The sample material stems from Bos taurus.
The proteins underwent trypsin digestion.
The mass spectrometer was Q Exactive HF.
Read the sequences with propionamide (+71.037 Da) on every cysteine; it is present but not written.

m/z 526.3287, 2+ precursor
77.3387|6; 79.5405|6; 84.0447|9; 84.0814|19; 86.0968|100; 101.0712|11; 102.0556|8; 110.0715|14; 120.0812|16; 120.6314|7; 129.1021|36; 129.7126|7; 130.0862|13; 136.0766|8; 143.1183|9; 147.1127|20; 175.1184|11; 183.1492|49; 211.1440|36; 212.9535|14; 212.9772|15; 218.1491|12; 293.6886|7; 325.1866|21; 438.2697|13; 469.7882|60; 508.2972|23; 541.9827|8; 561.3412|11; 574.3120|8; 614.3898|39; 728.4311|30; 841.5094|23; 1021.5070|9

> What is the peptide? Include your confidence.
LPLNPSLVAK
Assignment confidence: 0.99

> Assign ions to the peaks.
ion	m/z
imm K-NH3	84.0814
imm L/I	86.0968
y1-H2O	129.1021
y1-NH3	130.0862
y1	147.1127
a2	183.1492
b2	211.1440
y2	218.1491
PLN internal	325.1866
b4	438.2697
y9++	469.7882
y6	614.3898
y7	728.4311
y8	841.5094

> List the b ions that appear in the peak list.
b2 and b4.

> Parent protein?
Phosphatidylinositol 4-phosphate 3-kinase C2 domain-containing subunit alpha (PIK3C2A, E1BE68), residues 1095 to 1104.